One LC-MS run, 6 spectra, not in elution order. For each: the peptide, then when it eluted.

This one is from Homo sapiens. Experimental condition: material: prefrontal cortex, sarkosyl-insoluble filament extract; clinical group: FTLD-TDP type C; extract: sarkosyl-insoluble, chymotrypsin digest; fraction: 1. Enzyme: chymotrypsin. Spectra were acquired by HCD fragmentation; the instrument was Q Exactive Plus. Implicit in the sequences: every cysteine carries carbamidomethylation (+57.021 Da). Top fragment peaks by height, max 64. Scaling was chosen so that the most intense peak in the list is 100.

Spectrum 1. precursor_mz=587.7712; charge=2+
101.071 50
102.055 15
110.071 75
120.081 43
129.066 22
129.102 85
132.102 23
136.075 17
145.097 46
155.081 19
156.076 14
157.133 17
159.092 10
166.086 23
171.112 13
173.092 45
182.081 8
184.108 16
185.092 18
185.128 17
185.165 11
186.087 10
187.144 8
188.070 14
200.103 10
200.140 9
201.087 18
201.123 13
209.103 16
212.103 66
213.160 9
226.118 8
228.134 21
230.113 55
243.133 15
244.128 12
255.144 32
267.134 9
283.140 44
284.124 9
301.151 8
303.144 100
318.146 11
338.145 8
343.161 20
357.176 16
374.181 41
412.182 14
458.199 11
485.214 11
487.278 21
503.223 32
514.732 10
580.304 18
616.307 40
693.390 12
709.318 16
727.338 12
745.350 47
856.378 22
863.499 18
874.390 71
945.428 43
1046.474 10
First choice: GATAEELEAHF
Est. probability: 0.99
Annotated peaks:
101.071 50 (a2+)
102.055 15 (immonium E)
110.071 75 (immonium H)
120.081 43 (immonium F)
129.066 22 (b2+)
129.102 85 (?)
132.102 23 (?)
136.075 17 (?)
145.097 46 (int(AT-CO))
155.081 19 (int(AT-H2O))
156.076 14 (?)
157.133 17 (?)
159.092 10 (?)
166.086 23 (y1+)
171.112 13 (?)
173.092 45 (int(AT))
182.081 8 (?)
184.108 16 (?)
185.092 18 (?)
185.128 17 (?)
185.165 11 (?)
186.087 10 (?)
187.144 8 (?)
188.070 14 (?)
200.103 10 (?)
200.140 9 (?)
201.087 18 (int(AE))
201.123 13 (?)
209.103 16 (int(AH))
212.103 66 (b3-H2O+)
213.160 9 (?)
226.118 8 (int(ATA-H2O))
228.134 21 (?)
230.113 55 (b3+)
243.133 15 (int(EL))
244.128 12 (int(ATA))
255.144 32 (?)
267.134 9 (?)
283.140 44 (b4-H2O+)
284.124 9 (?)
301.151 8 (b4+)
303.144 100 (y2+)
318.146 11 (?)
338.145 8 (int(EAH))
343.161 20 (?)
357.176 16 (?)
374.181 41 (y3+)
412.182 14 (b5-H2O+)
458.199 11 (?)
485.214 11 (y4-H2O+)
487.278 21 (?)
503.223 32 (y4+)
514.732 10 (y9-H2O++)
580.304 18 (?)
616.307 40 (y5+)
693.390 12 (?)
709.318 16 (?)
727.338 12 (y6-H2O+)
745.350 47 (y6+)
856.378 22 (y7-H2O+)
863.499 18 (?)
874.390 71 (y7+)
945.428 43 (y8+)
1046.474 10 (y9+)
Eluted at 69.0 min

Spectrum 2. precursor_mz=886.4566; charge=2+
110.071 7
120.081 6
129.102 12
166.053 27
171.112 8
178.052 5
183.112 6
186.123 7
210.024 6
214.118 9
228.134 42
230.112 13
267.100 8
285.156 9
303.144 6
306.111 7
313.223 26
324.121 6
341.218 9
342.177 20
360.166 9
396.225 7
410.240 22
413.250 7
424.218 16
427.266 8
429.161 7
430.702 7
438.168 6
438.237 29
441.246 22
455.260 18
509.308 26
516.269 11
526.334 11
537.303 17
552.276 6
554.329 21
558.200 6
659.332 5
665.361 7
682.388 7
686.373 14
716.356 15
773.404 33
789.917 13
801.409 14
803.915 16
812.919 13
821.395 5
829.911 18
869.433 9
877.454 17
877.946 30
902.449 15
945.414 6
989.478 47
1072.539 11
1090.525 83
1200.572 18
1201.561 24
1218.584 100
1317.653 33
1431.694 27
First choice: IGGLNVQTSESGLRGHF
Est. probability: 0.99
Annotated peaks:
110.071 7 (immonium H)
120.081 6 (immonium F)
129.102 12 (?)
166.053 27 (?)
171.112 8 (b2+)
178.052 5 (?)
183.112 6 (?)
186.123 7 (int(NV-CO))
210.024 6 (?)
214.118 9 (int(NV))
228.134 42 (b3+)
230.112 13 (int(QT))
267.100 8 (?)
285.156 9 (int(GLN))
303.144 6 (y2+)
306.111 7 (?)
313.223 26 (a4+)
324.121 6 (?)
341.218 9 (b4+)
342.177 20 (int(NVQ))
360.166 9 (y3+)
396.225 7 (?)
410.240 22 (?)
413.250 7 (?)
424.218 16 (?)
427.266 8 (a5+)
429.161 7 (?)
430.702 7 (?)
438.168 6 (?)
438.237 29 (b5-NH3+)
441.246 22 (?)
455.260 18 (b5+)
509.308 26 (?)
516.269 11 (y4+)
526.334 11 (a6+)
537.303 17 (b6-NH3+)
552.276 6 (?)
554.329 21 (b6+)
558.200 6 (?)
659.332 5 (y12++)
665.361 7 (b7-NH3+)
682.388 7 (b7+)
686.373 14 (y6+)
716.356 15 (y13++)
773.404 33 (y7+)
789.917 13 (?)
801.409 14 (y15++)
803.915 16 (b16++)
812.919 13 (?)
821.395 5 (y16-NH3++)
829.911 18 (y16++)
869.433 9 (?)
877.454 17 (parent-H2O++)
877.946 30 (parent-NH3++)
902.449 15 (y8+)
945.414 6 (?)
989.478 47 (y9+)
1072.539 11 (?)
1090.525 83 (y10+)
1200.572 18 (y11-H2O+)
1201.561 24 (y11-NH3+)
1218.584 100 (y11+)
1317.653 33 (y12+)
1431.694 27 (y13+)
Eluted at 72.2 min

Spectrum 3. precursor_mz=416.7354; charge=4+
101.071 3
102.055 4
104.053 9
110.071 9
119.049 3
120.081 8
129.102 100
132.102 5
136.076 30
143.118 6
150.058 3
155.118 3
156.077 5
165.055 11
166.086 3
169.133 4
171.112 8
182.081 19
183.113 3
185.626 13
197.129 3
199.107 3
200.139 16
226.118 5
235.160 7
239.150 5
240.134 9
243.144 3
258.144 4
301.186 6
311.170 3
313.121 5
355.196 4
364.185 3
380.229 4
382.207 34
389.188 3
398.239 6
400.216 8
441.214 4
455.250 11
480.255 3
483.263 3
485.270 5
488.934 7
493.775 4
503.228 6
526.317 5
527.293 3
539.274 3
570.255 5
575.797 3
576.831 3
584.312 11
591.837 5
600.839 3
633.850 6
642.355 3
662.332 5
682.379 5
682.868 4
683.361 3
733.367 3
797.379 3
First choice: AKTPVNKKNIEKMY
Est. probability: 0.99
Annotated peaks:
101.071 3 (?)
102.055 4 (immonium E)
104.053 9 (immonium M)
110.071 9 (?)
119.049 3 (?)
120.081 8 (?)
129.102 100 (?)
132.102 5 (?)
136.076 30 (immonium Y)
143.118 6 (?)
150.058 3 (?)
155.118 3 (?)
156.077 5 (?)
165.055 11 (?)
166.086 3 (?)
169.133 4 (?)
171.112 8 (?)
182.081 19 (y1+)
183.113 3 (b2-NH3+)
185.626 13 (?)
197.129 3 (?)
199.107 3 (?)
200.139 16 (b2+)
226.118 5 (?)
235.160 7 (?)
239.150 5 (?)
240.134 9 (?)
243.144 3 (?)
258.144 4 (?)
301.186 6 (b3+)
311.170 3 (int(PVN))
313.121 5 (y2+)
355.196 4 (?)
364.185 3 (?)
380.229 4 (b4-H2O+)
382.207 34 (?)
389.188 3 (?)
398.239 6 (b4+)
400.216 8 (?)
441.214 4 (y3+)
455.250 11 (y11+++)
480.255 3 (?)
483.263 3 (?)
485.270 5 (int(KNIE))
488.934 7 (y12+++)
493.775 4 (?)
503.228 6 (?)
526.317 5 (?)
527.293 3 (y8++)
539.274 3 (?)
570.255 5 (y4+)
575.797 3 (y9-NH3++)
576.831 3 (?)
584.312 11 (y9++)
591.837 5 (?)
600.839 3 (?)
633.850 6 (y10++)
642.355 3 (?)
662.332 5 (?)
682.379 5 (y11++)
682.868 4 (?)
683.361 3 (?)
733.367 3 (?)
797.379 3 (y6+)
Eluted at 25.3 min

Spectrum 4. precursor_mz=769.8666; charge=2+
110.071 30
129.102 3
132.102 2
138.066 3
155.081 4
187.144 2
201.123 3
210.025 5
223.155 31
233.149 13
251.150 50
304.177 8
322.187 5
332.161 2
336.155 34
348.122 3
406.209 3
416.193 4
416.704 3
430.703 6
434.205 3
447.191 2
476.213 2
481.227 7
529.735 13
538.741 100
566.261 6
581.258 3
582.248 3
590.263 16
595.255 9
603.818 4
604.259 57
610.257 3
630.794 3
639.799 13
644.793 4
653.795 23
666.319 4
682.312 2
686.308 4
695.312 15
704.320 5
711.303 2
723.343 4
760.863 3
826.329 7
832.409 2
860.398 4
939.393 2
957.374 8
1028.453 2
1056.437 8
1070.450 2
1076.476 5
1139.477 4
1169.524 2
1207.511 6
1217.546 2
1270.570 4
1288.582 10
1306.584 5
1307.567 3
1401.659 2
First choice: HLASQEGHTDMVTL
Est. probability: 0.99
Annotated peaks:
110.071 30 (immonium H)
129.102 3 (?)
132.102 2 (y1+)
138.066 3 (?)
155.081 4 (?)
187.144 2 (?)
201.123 3 (int(VT))
210.025 5 (?)
223.155 31 (a2+)
233.149 13 (y2+)
251.150 50 (b2+)
304.177 8 (b3-H2O+)
322.187 5 (b3+)
332.161 2 (int(MVT))
336.155 34 (?)
348.122 3 (int(TDM))
406.209 3 (?)
416.193 4 (?)
416.704 3 (?)
430.703 6 (b8++)
434.205 3 (?)
447.191 2 (int(TDMV))
476.213 2 (?)
481.227 7 (b9++)
529.735 13 (b10-H2O++)
538.741 100 (b10++)
566.261 6 (?)
581.258 3 (?)
582.248 3 (?)
590.263 16 (?)
595.255 9 (b11-H2O++)
603.818 4 (?)
604.259 57 (b11++)
610.257 3 (?)
630.794 3 (?)
639.799 13 (?)
644.793 4 (y12++)
653.795 23 (b12++)
666.319 4 (b6+)
682.312 2 (?)
686.308 4 (?)
695.312 15 (b13-H2O++)
704.320 5 (b13++)
711.303 2 (?)
723.343 4 (b7+)
760.863 3 (parent-H2O++)
826.329 7 (?)
832.409 2 (a8+)
860.398 4 (b8+)
939.393 2 (?)
957.374 8 (?)
1028.453 2 (?)
1056.437 8 (?)
1070.450 2 (?)
1076.476 5 (b10+)
1139.477 4 (?)
1169.524 2 (?)
1207.511 6 (b11+)
1217.546 2 (y11+)
1270.570 4 (y12-H2O+)
1288.582 10 (y12+)
1306.584 5 (b12+)
1307.567 3 (?)
1401.659 2 (y13+)
Eluted at 51.2 min

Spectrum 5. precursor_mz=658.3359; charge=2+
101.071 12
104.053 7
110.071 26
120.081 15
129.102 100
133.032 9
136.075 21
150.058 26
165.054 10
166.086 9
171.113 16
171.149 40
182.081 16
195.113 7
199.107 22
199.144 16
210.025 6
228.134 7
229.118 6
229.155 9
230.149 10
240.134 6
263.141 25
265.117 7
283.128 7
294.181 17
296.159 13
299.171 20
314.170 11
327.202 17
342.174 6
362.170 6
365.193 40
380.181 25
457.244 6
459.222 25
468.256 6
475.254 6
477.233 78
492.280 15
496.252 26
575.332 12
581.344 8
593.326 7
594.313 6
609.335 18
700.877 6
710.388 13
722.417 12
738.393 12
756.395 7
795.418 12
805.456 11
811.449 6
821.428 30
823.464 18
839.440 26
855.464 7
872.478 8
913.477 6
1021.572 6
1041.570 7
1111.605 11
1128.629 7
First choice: INHPLYTPPTY
Est. probability: 0.99
Annotated peaks:
101.071 12 (?)
104.053 7 (?)
110.071 26 (immonium H)
120.081 15 (?)
129.102 100 (?)
133.032 9 (?)
136.075 21 (immonium Y)
150.058 26 (?)
165.054 10 (?)
166.086 9 (?)
171.113 16 (?)
171.149 40 (?)
182.081 16 (y1+)
195.113 7 (?)
199.107 22 (?)
199.144 16 (?)
210.025 6 (?)
228.134 7 (b2+)
229.118 6 (?)
229.155 9 (?)
230.149 10 (?)
240.134 6 (?)
263.141 25 (?)
265.117 7 (y2-H2O+)
283.128 7 (y2+)
294.181 17 (?)
296.159 13 (int(TPP))
299.171 20 (?)
314.170 11 (?)
327.202 17 (?)
342.174 6 (?)
362.170 6 (y3-H2O+)
365.193 40 (b3+)
380.181 25 (y3+)
457.244 6 (?)
459.222 25 (y4-H2O+)
468.256 6 (?)
475.254 6 (int(PLYT))
477.233 78 (y4+)
492.280 15 (?)
496.252 26 (?)
575.332 12 (b5+)
581.344 8 (?)
593.326 7 (?)
594.313 6 (?)
609.335 18 (?)
700.877 6 (?)
710.388 13 (?)
722.417 12 (?)
738.393 12 (b6+)
756.395 7 (?)
795.418 12 (?)
805.456 11 (?)
811.449 6 (a7+)
821.428 30 (b7-H2O+)
823.464 18 (?)
839.440 26 (b7+)
855.464 7 (?)
872.478 8 (?)
913.477 6 (?)
1021.572 6 (?)
1041.570 7 (?)
1111.605 11 (?)
1128.629 7 (?)
Probable second peptide in the scan: IGSTHILTPTKF (2+, m/z 657.87): y1+ 166.086, b2+ 171.113, y2+ 294.181, y4+ 492.280, b5+ 496.252, y5+ 593.326, b6+ 609.335, b7+ 722.417, b8+ 823.464, b10+ 1021.572
Eluted at 63.6 min

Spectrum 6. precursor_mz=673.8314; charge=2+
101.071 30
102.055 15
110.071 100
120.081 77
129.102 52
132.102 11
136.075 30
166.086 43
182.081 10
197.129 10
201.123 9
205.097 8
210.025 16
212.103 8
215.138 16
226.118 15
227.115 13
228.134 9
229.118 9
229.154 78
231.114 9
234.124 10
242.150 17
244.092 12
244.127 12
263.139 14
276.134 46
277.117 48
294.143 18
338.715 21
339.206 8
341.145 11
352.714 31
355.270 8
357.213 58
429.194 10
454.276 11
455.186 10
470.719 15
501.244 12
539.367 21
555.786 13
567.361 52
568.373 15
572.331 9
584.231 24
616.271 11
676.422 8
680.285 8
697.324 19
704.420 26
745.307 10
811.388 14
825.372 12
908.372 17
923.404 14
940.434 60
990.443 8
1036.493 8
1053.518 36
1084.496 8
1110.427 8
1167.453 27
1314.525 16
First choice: KDIPNENELQF
Est. probability: 0.99
Annotated peaks:
101.071 30 (immonium Q)
102.055 15 (immonium E)
110.071 100 (?)
120.081 77 (immonium F)
129.102 52 (?)
132.102 11 (?)
136.075 30 (?)
166.086 43 (y1+)
182.081 10 (?)
197.129 10 (?)
201.123 9 (?)
205.097 8 (?)
210.025 16 (?)
212.103 8 (?)
215.138 16 (?)
226.118 15 (b2-H2O+)
227.115 13 (?)
228.134 9 (?)
229.118 9 (?)
229.154 78 (?)
231.114 9 (?)
234.124 10 (?)
242.150 17 (?)
244.092 12 (?)
244.127 12 (b2+)
263.139 14 (?)
276.134 46 (y2-H2O+)
277.117 48 (y2-NH3+)
294.143 18 (y2+)
338.715 21 (?)
339.206 8 (b3-H2O+)
341.145 11 (int(PNE))
352.714 31 (?)
355.270 8 (?)
357.213 58 (b3+)
429.194 10 (?)
454.276 11 (?)
455.186 10 (int(PNEN))
470.719 15 (b8++)
501.244 12 (?)
539.367 21 (?)
555.786 13 (?)
567.361 52 (?)
568.373 15 (?)
572.331 9 (?)
584.231 24 (int(PNENE))
616.271 11 (?)
676.422 8 (?)
680.285 8 (?)
697.324 19 (?)
704.420 26 (?)
745.307 10 (?)
811.388 14 (b7+)
825.372 12 (?)
908.372 17 (?)
923.404 14 (b8-NH3+)
940.434 60 (b8+)
990.443 8 (y8+)
1036.493 8 (b9-NH3+)
1053.518 36 (b9+)
1084.496 8 (?)
1110.427 8 (?)
1167.453 27 (?)
1314.525 16 (?)
Eluted at 70.1 min